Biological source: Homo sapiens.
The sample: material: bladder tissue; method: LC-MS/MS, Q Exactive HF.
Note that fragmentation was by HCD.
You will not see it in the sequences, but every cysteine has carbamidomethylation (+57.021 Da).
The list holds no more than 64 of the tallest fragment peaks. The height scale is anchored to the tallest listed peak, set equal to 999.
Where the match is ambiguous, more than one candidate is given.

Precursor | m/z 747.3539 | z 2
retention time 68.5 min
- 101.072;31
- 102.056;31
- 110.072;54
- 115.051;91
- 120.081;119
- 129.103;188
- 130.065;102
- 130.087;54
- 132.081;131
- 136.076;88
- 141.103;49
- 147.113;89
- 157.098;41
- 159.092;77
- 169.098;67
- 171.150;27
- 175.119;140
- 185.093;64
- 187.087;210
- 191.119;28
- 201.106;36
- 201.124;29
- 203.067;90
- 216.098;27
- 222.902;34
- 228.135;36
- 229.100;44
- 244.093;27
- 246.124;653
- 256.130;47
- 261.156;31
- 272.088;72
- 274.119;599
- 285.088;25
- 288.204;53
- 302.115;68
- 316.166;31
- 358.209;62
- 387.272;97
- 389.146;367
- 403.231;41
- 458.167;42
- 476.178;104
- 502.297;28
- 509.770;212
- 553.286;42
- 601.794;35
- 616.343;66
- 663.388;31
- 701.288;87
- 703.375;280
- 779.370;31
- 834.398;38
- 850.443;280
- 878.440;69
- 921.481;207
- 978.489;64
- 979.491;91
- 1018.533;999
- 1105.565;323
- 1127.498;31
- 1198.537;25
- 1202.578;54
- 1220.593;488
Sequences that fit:
* SWDSPAFSNDVIR | 99%
Modifications: none
Formula: C66H96N18O22
Calculated monoisotopic mass: 1492.6947 Da
Error: -0.9 ppm
From protein: IQ motif and SEC7 domain-containing protein 1 (IQSEC1, Q6DN90)
Residues: 512-524
Neutral mass: 1492.693 Da
Order taken from the database: S1-W2
Identified fragments:
m/z 120.081: imm F
m/z 141.103: PA-CO internal
m/z 157.098: SP-CO internal
m/z 159.092: imm W
m/z 169.098: PA internal
m/z 175.119: y1
m/z 185.093: SP internal
m/z 203.067: DS internal
m/z 246.124: a2
m/z 256.130: SPA internal
m/z 274.119: b2
m/z 288.204: y2
m/z 302.115: WD internal
m/z 316.166: PAF internal
m/z 387.272: y3
m/z 389.146: b3
m/z 458.167: b4-H2O
m/z 476.178: b4
m/z 502.297: y4
m/z 509.770: y9^2
m/z 553.286: y10^2
m/z 601.794: y11-H2O^2
m/z 616.343: y5
m/z 703.375: y6
m/z 850.443: y7
m/z 921.481: y8
m/z 1018.533: y9
m/z 1105.565: y10
m/z 1202.578: y11-H2O
m/z 1220.593: y11